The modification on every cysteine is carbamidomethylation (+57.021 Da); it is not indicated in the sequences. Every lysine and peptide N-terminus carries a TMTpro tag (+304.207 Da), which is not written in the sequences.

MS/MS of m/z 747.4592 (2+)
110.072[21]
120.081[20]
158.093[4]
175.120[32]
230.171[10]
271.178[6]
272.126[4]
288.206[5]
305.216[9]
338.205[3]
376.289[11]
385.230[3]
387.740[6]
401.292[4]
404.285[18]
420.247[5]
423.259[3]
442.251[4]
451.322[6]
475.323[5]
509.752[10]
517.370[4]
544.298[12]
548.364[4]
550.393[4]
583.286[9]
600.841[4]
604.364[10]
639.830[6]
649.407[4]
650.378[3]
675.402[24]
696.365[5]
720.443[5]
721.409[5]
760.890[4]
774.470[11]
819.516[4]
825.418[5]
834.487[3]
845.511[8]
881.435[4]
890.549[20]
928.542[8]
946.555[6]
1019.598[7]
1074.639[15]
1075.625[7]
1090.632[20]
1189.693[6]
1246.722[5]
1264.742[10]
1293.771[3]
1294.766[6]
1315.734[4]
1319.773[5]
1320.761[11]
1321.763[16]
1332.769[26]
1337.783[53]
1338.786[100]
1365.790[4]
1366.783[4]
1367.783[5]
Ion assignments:
120.081  immonium F
158.093  y1-17
175.120  y1
271.178  y2-17
272.126  internal AEA
288.206  y2
305.216  tag ion
376.289  a1
401.292  y3
404.285  b1
475.323  b2
548.364  y4
604.364  b3
649.407  y5
675.402  b4
720.443  y6
774.470  b5
819.516  y7
845.511  b6
890.549  y8
928.542  b7-18
946.555  b7
1019.598  y9
1075.625  b8-18
1090.632  y10
Possible identities:
#1 VAEAVATFLIR: almost certain, 99%
Molecular formula: C63[13C]7H117N15[15N]2O18; Intensity explained: 38%; Bond coverage: 10 of 10; Species: Mus musculus

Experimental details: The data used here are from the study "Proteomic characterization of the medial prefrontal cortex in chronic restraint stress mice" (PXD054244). Organism: Mus musculus. Sample conditions: material: medial prefrontal cortex. Digestion of the proteins employed trypsin. The mass spectrometer was Orbitrap Fusion Lumos.